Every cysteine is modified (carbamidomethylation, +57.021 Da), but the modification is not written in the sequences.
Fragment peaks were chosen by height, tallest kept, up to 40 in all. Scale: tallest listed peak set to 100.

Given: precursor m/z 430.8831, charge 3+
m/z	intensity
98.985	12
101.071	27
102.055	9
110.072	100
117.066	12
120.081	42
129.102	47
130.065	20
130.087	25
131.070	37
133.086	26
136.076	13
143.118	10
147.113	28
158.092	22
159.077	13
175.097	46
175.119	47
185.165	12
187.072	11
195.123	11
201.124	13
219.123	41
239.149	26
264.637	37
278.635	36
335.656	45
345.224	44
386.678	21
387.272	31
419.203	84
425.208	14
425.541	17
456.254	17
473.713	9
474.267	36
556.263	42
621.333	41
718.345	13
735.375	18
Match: RFDHNFEAVR, firm
Modified residues: none; Formula: C57H83N19O16; Precursor error: +0.7 ppm; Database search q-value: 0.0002; From protein: Oxidoreductase, NAD-binding domain protein (ANACAC_02141, B0MFP2); Residues: 126-135; Protein's organism: Anaerostipes caccae; Order not fixed by the main ion series: R1-D3, A8-V9
Peak identities:
98.985	12	?
101.071	27	?
102.055	9	imm E
110.072	100	imm H
117.066	12	?
120.081	42	imm F
129.102	47	?
130.065	20	?
130.087	25	?
131.070	37	?
133.086	26	?
136.076	13	?
143.118	10	?
147.113	28	?
158.092	22	y1-NH3+
159.077	13	?
175.097	46	?
175.119	47	y1+
185.165	12	?
187.072	11	?
195.123	11	?
201.124	13	?
219.123	41	?
239.149	26	?
264.637	37	?
278.635	36	b4++
335.656	45	b5++
345.224	44	y3+
386.678	21	?
387.272	31	?
419.203	84	b3+
425.208	14	parent-NH3+++
425.541	17	parent-NH3+++ 13C
456.254	17	y4-H2O+
473.713	9	b7++
474.267	36	y4+
556.263	42	b4+
621.333	41	y5+
718.345	13	y6-NH3+
735.375	18	y6+

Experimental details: Species in the dataset: Anaerostipes caccae and Pseudoramibacter alactolyticus. Digestion: trypsin. The instrument was Q Exactive, and the fragmentation method was HCD.